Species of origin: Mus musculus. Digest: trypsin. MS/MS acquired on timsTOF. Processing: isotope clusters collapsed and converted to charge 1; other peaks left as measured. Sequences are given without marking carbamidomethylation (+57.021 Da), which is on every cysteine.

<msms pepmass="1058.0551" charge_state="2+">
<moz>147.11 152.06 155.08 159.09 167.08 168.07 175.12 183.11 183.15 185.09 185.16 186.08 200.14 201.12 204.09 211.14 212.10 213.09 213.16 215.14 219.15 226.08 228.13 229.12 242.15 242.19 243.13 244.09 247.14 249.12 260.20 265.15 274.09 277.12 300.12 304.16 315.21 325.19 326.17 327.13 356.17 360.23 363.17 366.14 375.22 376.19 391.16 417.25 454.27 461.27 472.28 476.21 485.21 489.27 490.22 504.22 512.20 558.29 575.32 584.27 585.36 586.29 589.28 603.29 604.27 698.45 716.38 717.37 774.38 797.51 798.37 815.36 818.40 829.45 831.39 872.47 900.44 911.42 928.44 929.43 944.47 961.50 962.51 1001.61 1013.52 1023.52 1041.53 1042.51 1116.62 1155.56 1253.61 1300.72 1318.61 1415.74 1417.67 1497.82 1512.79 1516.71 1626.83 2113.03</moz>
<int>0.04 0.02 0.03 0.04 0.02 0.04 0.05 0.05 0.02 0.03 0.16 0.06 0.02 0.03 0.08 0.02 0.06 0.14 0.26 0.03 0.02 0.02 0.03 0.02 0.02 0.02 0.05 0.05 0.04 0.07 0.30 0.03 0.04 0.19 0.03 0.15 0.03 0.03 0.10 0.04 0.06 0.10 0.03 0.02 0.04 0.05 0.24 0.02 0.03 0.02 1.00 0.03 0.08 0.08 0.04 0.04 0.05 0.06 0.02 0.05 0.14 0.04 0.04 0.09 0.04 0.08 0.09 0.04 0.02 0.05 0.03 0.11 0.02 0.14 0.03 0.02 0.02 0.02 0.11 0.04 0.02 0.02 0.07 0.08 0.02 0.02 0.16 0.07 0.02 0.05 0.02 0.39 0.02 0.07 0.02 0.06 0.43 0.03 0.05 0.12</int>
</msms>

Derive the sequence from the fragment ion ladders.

Given a precursor m/z of 1058.0551 and a charge of 2+, the neutral mass equals 2114.096 Da.

y series (read from the C-terminus; start 19.018, water plus a proton):
y1 147.11: +128.09 = K
y2 260.20: +113.09 = L/I
y3 375.22: +115.02 = D
y4 472.28: +97.06 = P
y5 585.36: +113.08 = L/I
y6 698.45: +113.09 = L/I
y7 797.51: +99.06 = V
y9 1001.61: +204.10 = a gap that fits F + G (order open)
y10 1116.62: +115.01 = D
y12 1300.72: +184.10 = a gap that fits P + S (order open)
y13 1415.74: +115.02 = D
y14 1512.79: +97.05 = P
y15 1626.83: +114.04 = N
How far from the last y ion to MH+? 488.27 = a gap, left open

b series | from N-terminus | start H+ (1.007):
b2 213.16: +212.15 = a gap that fits L/I + V (order open)
b3 360.23: +147.07 = F
b4 489.27: +129.04 = E
b ion 1318.61: +829.34 = a gap, left open
b ion 1417.67: +99.06 = V

That gives {212.15}FENPD{184.10}D{204.10}VLLPDLK; these steps do not settle the rest. I and L are not distinguished.

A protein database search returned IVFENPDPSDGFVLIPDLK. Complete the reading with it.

212.15 Da is IV, whose residues add up to 212.152.
184.10 Da is PS, whose residues add up to 184.085.
204.10 Da is GF, whose residues add up to 204.090.
Peptide mass: 2114.094 Da (calculated).

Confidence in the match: 99%
Matched peaks:
147.11,y1
167.08,int PS-H2O
183.15,int IP-CO
185.09,int PS
185.16,a2
201.12,int DL-CO
211.14,int IP
212.10,int NP
213.09,int PD
213.16,b2
219.15,int VF-CO
226.08,int EN-H2O
229.12,int DL
242.19,y2-H2O
244.09,int EN
247.14,int VF
249.12,int FE-CO
260.20,y2
277.12,int FE
300.12,int DPS
326.17,int IPD
327.13,int NPD
360.23,b3
375.22,y3
376.19,int VFE
391.16,int FEN
417.25,int GFVL
454.27,y4-H2O
461.27,a4
472.28,y4
489.27,b4
512.20,int PDPSD
585.36,y5
586.29,b5-NH3
698.45,y6
797.51,y7
798.37,b7-NH3
1001.61,y9
1116.62,y10
1300.72,y12
1318.61,b12
1415.74,y13
1417.67,b13
1512.79,y14
1626.83,y15